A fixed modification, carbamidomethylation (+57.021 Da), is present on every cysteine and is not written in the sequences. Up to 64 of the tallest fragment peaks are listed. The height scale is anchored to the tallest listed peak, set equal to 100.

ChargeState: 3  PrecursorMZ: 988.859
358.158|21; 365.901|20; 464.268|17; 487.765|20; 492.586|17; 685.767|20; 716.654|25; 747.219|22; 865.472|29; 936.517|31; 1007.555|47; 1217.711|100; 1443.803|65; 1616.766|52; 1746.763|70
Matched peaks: 865.472 [y8]; 936.517 [y9]; 1007.555 [y10]; 1217.711 [y12]; 1443.803 [y14]; 358.158 [b3]
Possible peptides: {"ELDLSLETIFSSVSPEPIAAASLGQVYK": 0.60}
Measured neutral mass: 2963.555 Da

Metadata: The analysed material came from Arabidopsis thaliana. Conditions of this sample: strain: Col-0; time: 2.5 weeks growth; medium: soil, 16 hour photoperiod. Protein digestion was performed with trypsin. Run on Q Exactive.